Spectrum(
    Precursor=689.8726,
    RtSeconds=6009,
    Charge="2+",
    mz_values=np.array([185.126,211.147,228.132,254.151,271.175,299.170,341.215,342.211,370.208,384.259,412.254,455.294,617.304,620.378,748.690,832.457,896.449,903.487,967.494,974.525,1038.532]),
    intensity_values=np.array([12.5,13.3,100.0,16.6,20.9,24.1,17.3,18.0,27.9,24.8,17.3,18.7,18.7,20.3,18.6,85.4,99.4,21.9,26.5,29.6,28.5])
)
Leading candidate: GGLLAAPDVYM(ox)KK (outside chance)
Assigned peaks: LA internal at 185.126, b3 at 228.132, b4 at 341.215, a5 at 384.259, b5 at 412.254, y5-64 at 620.378, y7-64 at 832.457, y7 at 896.449, y8-64 at 903.487, y8 at 967.494, y9-64 at 974.525, y9 at 1038.532

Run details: Proteins were digested with trypsin. Data acquired on Q Exactive HF.